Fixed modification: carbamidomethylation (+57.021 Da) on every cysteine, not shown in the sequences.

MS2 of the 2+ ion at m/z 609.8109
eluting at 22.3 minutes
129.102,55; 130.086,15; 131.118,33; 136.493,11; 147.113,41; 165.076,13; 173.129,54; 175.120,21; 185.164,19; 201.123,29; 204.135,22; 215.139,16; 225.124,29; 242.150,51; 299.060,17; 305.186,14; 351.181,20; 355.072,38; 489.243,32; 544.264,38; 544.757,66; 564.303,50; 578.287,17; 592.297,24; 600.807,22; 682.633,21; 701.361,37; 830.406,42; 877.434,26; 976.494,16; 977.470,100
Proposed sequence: IQFEHGTTTGK
How sure: 0.99
Lower-ranked matches: none found
Modified residues: none | Monoisotopic mass: 1217.6041 Da | Mass error: +2.6 ppm | Bonds covered: 7 of 10 | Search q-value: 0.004 | Observed mass: 1217.607 Da | Order not shown by the fragments: I1-Q2, G6-T8
Explained peaks: 129.10 [y1-H2O+], 130.09 [y1-NH3+], 147.11 [y1+], 204.14 [y2+], 225.12 [b2-NH3+], 242.15 [b2+], 305.19 [y3+], 351.18 [y7++], 489.24 [y9++], 544.26 [y10-H2O++], 544.76 [y10-NH3++], 564.30 [y6+], 600.81 [parent-H2O++], 701.36 [y7+], 830.41 [y8+], 977.47 [y9+]

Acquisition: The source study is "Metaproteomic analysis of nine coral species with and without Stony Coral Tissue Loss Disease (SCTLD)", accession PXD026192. Sample conditions: organism: Pseudodiploria clivosa; material: coral nubbin (tissue with skeleton). Cleaved with trypsin. Spectrometer: Orbitrap Fusion Lumos.